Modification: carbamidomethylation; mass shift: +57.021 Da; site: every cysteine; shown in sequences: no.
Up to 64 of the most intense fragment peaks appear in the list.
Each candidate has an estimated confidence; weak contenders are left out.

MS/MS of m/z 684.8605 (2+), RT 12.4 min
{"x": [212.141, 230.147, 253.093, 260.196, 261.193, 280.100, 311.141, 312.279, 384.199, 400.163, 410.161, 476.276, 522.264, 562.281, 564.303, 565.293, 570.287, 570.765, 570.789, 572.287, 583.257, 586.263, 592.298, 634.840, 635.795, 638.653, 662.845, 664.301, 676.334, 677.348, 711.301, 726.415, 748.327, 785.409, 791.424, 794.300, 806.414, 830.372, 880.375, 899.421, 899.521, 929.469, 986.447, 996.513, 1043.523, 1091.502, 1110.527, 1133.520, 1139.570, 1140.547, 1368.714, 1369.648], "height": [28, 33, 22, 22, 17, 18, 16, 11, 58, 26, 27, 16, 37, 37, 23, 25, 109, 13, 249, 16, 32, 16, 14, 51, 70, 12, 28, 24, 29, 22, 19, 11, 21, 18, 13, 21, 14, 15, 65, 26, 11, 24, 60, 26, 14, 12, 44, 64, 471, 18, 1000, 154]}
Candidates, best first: {"TKPNHDISTDLK": "90%"}
Calculated monoisotopic mass: 1367.7045 Da
Share of listed intensity explained: 55%
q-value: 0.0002
Observed mass: 1367.706 Da
Stretches of unproven order: T1-K2, P3-H5, D6-I7, T9-D10, L11-K12
Marked peaks: 260.196: y2; 476.276: y4; 791.424: y7; 1139.570: y10; 570.287: y10++; 230.147: b2; 806.414: b7; 212.141: b2-H2O; 1091.502: b10-H2O; 676.334: precursor-NH3++; 1368.714: precursor; 664.301: internal-PNHDIS

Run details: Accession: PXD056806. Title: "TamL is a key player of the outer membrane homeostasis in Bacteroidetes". Sample source (organism): Flavobacterium johnsoniae. The sample: medium: CYE medium. The protease here was trypsin. The mass spectrometer used for acquisition was timsTOF Pro.